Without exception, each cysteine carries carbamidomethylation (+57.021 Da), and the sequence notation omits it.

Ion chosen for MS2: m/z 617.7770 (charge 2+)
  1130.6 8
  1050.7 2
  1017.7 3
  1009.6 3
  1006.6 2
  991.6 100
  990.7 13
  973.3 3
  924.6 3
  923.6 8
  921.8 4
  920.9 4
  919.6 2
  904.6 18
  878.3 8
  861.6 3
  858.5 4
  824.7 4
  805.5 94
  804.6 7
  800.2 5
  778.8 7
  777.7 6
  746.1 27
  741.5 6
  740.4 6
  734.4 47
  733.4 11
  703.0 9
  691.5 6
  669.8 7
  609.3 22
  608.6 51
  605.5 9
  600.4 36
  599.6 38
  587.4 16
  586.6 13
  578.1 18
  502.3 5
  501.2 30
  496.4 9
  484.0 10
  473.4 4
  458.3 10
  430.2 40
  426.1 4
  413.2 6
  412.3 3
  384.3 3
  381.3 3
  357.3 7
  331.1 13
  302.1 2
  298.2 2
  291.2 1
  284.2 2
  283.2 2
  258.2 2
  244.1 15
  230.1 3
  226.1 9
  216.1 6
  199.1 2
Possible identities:
* NEWAFETSDK[Label:13C(6)15N(2)] (very strong)
Modified residues: a heavy SILAC label on K10
Molecular formula: C48[13C]6H75N11[15N]2O20
Calculated monoisotopic mass: 1233.5393 Da
Precursor error: +0.1 ppm
Intensity explained: 56%
Source protein: Methionine aminopeptidase (map, P0A078)
Species: Staphylococcus aureus
Precursor neutral mass: 1233.539 Da
Annotation:
  216.1 a2
  226.1 b2-18
  244.1 b2
  357.3 y3
  412.3 b3-18
  413.2 b3-17
  430.2 b3
  458.3 y4
  473.4 a4
  496.4 y8^2
  501.2 b4
  502.3 b4 isotope
  587.4 y5
  608.6 prec-18^2
  734.4 y6
  805.5 y7
  878.3 b7
  991.6 y8

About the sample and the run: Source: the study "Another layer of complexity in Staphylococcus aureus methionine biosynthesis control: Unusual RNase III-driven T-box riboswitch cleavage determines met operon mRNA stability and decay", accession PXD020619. Sampled organism(s): Staphylococcus aureus subsp. aureus str. Newman. Proteolytic enzyme: trypsin. MS2 resolution: low (0.5 m/z tolerance).